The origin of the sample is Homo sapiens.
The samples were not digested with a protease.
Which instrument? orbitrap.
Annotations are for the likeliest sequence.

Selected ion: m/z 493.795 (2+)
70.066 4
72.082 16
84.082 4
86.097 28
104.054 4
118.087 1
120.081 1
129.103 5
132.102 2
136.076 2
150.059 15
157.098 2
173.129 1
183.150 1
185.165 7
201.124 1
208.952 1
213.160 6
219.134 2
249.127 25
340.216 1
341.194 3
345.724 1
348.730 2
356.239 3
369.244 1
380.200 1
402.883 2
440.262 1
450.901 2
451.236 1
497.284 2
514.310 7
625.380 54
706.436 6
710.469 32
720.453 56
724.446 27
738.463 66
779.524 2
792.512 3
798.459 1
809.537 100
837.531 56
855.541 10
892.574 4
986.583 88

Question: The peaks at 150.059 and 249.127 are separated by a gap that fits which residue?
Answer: Difference 99.068, in line with valine (V) (residue mass 99.068).

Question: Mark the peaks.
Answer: 150.06 is y1 +M, 249.13 is y2 +V, 341.19 is b3 +SPR, 440.26 is b4 +V, 497.28 is b5 +G, 625.38 is b6 +K, 738.46 is b7 +I, 837.53 is b8 +V, 720.45 is b7-H2O, 157.10 is a2, 710.47 is a7, 809.54 is a8, 986.58 is parent, 185.17 is int(IV-CO), 213.16 is int(IV), 70.07 is immonium P, 72.08 is immonium V, 84.08 is immonium K-NH3, 86.10 is immonium L/I, 104.05 is immonium M

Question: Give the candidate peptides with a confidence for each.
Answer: SPRVGKIVM
Match confidence: near certain
Lower-ranked matches: none found

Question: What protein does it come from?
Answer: Aldehyde dehydrogenase family 3 member B1 (ALDH3B1, P43353), residues 189 to 197; the same sequence is also encoded elsewhere (other genes: 1).

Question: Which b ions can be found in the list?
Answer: b3, b4, b5, b6, b7 and b8.

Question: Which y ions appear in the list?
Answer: y1 and y2.